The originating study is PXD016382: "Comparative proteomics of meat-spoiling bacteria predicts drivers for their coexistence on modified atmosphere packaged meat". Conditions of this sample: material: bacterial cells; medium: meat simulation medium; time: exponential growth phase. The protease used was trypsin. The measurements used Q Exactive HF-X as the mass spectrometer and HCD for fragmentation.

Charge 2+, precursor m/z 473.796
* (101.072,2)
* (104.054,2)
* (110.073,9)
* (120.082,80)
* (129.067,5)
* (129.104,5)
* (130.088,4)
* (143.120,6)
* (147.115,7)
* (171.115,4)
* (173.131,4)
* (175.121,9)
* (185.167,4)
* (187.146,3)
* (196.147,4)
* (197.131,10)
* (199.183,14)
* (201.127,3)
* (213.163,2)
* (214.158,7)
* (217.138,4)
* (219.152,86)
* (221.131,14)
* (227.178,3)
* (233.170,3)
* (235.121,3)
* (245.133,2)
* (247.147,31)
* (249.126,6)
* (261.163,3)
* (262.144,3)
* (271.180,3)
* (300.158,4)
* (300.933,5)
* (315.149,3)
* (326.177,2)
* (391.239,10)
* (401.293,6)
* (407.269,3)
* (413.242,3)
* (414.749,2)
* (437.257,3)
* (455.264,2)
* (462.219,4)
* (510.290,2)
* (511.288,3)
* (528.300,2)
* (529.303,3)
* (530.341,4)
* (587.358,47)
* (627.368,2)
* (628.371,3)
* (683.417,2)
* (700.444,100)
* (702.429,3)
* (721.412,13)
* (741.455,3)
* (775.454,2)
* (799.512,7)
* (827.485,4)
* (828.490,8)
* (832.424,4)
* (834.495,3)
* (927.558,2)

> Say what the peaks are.
175.121 y1 +R; 401.293 y3 +LI; 530.341 y4 +E; 587.358 y5 +G; 700.444 y6 +I; 799.512 y7 +V; 247.147 b2 +FV; 271.180 y2-NH3; 683.417 y6-NH3; 219.152 a2; 143.120 int(IG-CO); 171.115 int(IG); 185.167 int(VI-CO); 199.183 int(LI-CO); 213.163 int(VI); 227.178 int(LI); 300.158 int(IGE); 413.242 int(IGEL); 120.082 imm(F)

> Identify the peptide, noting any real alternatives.
* FVIGELIR, 99%
Probably co-isolated: QITFVSLVHPFK/3 at m/z 472.61, with 147.115 y1; 391.239 y3; 528.300 y4; 627.368 y5; 827.485 y7